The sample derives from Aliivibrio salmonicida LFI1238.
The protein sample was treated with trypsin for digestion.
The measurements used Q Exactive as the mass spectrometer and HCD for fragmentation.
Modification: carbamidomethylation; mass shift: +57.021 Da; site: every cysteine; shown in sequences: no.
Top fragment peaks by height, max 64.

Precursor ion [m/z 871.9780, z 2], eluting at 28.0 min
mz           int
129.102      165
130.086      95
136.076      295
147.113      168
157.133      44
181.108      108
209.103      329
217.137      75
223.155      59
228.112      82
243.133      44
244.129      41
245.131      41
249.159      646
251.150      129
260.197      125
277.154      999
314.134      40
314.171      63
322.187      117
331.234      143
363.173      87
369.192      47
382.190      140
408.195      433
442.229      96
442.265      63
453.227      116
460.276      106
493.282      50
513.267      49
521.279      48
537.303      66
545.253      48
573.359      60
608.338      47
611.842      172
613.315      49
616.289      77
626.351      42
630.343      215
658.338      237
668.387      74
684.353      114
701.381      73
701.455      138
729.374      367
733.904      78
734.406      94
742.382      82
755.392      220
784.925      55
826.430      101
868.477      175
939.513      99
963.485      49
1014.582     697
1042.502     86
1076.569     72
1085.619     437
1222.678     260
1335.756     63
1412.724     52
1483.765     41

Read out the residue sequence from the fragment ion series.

The neutral mass calculated from the precursor m/z 871.9780 and charge 2+ is 1741.941 Da.

From the C-terminus, the y series, with water plus one proton (19.018) as its origin:
y1 147.113: +128.095 = K
y2 260.197: +113.084 = L/I
y3 331.234: +71.037 = A
y4 460.276: +129.042 = E
y5 573.359: +113.083 = L/I
y6 701.455: +128.096 = K
y(n) 1014.582: +313.127 = residues left unassigned
y(n) 1085.619: +71.037 = A
y(n) 1222.678: +137.059 = H
y(n) 1335.756: +113.078 = L/I
Remaining mass between the last y ion and MH+: 407.19 = residues left unassigned

The b ions, taken from the N-terminus, build up from a proton (1.007):
b2 277.154: +276.147 = perhaps L/I + Y (order unknown)
b3 408.195: +131.041 = M
b4 521.279: +113.084 = L/I
b5 658.338: +137.059 = H
b6 729.374: +71.036 = A
b7 826.430: +97.056 = P
b9 1042.502: +216.072 = perhaps D + T, or E + S (order unknown)
b(n) 1412.724: +370.222 = residues left unassigned
b(n) 1483.765: +71.041 = A
Final b -> MH+ less water: 241.17 = perhaps K + L/I (order unknown)

These singly charged ions give only part of the sequence: [gap 276.147]MLHAP[gap 216.072]KLEALK. I and L are not distinguished.

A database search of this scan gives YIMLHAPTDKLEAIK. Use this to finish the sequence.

Gap 276.147 -> YI (276.147)
Gap 216.072 -> TD (216.075)
The whole peptide comes to 1741.944 Da, against 1741.941 measured.

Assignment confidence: very strong, 99%
Peak labels: 129.102 -> y1-H2O, 130.086 -> y1-NH3, 136.076 -> Y immonium, 147.113 -> y1, 181.108 -> int HA-CO, 209.103 -> int HA, 217.137 -> int IM-CO, 223.155 -> int LH-CO, 243.133 -> int LE, 244.129 -> int DK, 245.131 -> int IM, 249.159 -> a2, 251.150 -> int LH, 260.197 -> y2, 277.154 -> b2, 314.134 -> int PTD, 314.171 -> int LEA, 322.187 -> int LHA, 331.234 -> y3, 382.190 -> int MLH, 408.195 -> b3, 442.229 -> int PTDK, 442.265 -> y4-H2O, 453.227 -> int MLHA, 460.276 -> y4, 493.282 -> a4, 521.279 -> b4, 573.359 -> y5, 611.842 -> y11^2, 630.343 -> a5, 658.338 -> b5, 668.387 -> y12^2, 684.353 -> int PTDKLE, 701.381 -> a6, 701.455 -> y6, 729.374 -> b6, 733.904 -> y13^2, 734.406 -> y13^2+i, 742.382 -> b13^2, 826.430 -> b7, 1014.582 -> y9, 1042.502 -> b9, 1085.619 -> y10, 1222.678 -> y11, 1335.756 -> y12, 1412.724 -> b12, 1483.765 -> b13